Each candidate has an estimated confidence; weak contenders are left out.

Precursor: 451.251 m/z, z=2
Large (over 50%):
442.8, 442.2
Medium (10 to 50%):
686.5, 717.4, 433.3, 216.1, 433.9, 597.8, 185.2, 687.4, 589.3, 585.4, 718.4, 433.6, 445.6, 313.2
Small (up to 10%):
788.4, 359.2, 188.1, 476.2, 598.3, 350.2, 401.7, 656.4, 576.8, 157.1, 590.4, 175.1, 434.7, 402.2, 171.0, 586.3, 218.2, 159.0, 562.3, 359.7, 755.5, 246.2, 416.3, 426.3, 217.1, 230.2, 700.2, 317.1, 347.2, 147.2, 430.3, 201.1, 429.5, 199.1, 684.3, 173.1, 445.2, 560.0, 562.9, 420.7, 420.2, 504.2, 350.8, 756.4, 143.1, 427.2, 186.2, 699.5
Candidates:
- IAQLEEAK	99%
Modified residues: none | Elemental formula: C39H68N10O14 | Monoisotopic mass: 900.4916 Da | Matched intensity: 38% | Cleavages seen: 7 of 7 | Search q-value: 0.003 | From protein: Nitroreductase domain-containing protein (AB1Y20_013792, A0AB34IHF8) | Stretches of unproven order: none
Fragment assignments: 147.2 = y(1) | 157.1 = a(2) | 185.2 = b(2) | 201.1 = y(2)-NH3 | 218.2 = y(2) | 313.2 = b(3) | 347.2 = y(3) | 359.2 = y(6)^2+ | 426.3 = b(4) | 442.2 = p-H2O^2+ | 476.2 = y(4) | 589.3 = y(5) | 590.4 = y(5) iso1 | 656.4 = a(6) | 684.3 = b(6) | 717.4 = y(6) | 718.4 = y(6) iso1 | 755.5 = b(7) | 756.4 = b(7) iso1 | 788.4 = y(7)

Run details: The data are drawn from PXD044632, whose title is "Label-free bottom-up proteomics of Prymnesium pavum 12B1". Species: Prymnesium parvum. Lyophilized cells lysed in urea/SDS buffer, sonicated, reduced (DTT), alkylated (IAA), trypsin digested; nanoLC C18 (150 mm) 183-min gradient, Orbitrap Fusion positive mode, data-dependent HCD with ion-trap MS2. Sample details: strain: 12B1; material: lyophilized cell pellet; extract: tryptic peptides (urea/SDS lysate). Digestion of the proteins employed trypsin. The mass spectrometer used was Orbitrap Fusion, with CID as the fragmentation method. Low-resolution MS/MS; allow 0.5 m/z on fragment masses.